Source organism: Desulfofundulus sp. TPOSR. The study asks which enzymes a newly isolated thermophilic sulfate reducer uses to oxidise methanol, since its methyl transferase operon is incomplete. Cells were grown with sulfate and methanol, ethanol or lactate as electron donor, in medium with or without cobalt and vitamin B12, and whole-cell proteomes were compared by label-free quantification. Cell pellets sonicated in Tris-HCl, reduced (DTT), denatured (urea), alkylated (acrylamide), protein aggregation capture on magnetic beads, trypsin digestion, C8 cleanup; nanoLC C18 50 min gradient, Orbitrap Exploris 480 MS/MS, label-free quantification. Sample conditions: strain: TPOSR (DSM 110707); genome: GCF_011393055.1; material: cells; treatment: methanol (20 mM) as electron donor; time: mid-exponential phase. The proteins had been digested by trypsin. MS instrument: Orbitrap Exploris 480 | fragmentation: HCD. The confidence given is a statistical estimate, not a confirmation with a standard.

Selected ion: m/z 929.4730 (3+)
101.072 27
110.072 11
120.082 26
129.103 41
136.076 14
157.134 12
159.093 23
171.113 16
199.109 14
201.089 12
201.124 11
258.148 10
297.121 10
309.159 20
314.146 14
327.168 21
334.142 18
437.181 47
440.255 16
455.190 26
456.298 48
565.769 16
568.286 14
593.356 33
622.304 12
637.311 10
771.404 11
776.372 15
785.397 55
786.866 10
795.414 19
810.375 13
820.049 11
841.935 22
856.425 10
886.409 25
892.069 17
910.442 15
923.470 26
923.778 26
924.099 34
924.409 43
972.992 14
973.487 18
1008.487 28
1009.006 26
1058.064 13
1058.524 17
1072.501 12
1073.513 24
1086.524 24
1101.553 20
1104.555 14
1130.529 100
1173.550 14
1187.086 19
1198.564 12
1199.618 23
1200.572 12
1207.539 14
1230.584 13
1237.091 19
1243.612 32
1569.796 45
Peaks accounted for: 101.07 (a1) | 110.07 (imm(H)) | 120.08 (imm(F)) | 136.08 (imm(Y)) | 171.11 (internal-GL) | 199.11 (internal-PT) | 201.12 (internal-LS) | 258.15 (internal-GLS) | 297.12 (b3-NH3) | 309.16 (internal-PTQ-H2O) | 314.15 (b3) | 327.17 (internal-PTQ) | 334.14 (internal-AFD) | 437.18 (internal-SDHP) | 440.26 (internal-LPTQ) | 455.19 (b5-NH3) | 456.30 (y4) | 565.77 (y10++) | 568.29 (b6-NH3) | 593.36 (y5) | 622.30 (y11++) | 771.40 (b8) | 776.37 (y14-H2O++) | 785.40 (y14++) | 795.41 (y7) | 841.94 (y15++) | 910.44 (y8) | 923.47 (precursor-H2O+++) | 923.78 (precursor-NH3+++) | 972.99 (y17++) | 973.49 (y17++ 13C) | 1008.49 (y18++) | 1073.51 (y9) | 1086.52 (b11-H2O) | 1101.55 (y20++) | 1104.56 (b11) | 1130.53 (y10) | 1199.62 (b12-H2O) | 1200.57 (b12-NH3) | 1243.61 (y11) | 1569.80 (y14)
Match: QGQTGLSVAFDLPTQIGYDSDHPLAR
Estimated probability: 99%
Error: +10.8 ppm
Share of listed intensity explained: 70%
Cleavages seen: 13 of 25
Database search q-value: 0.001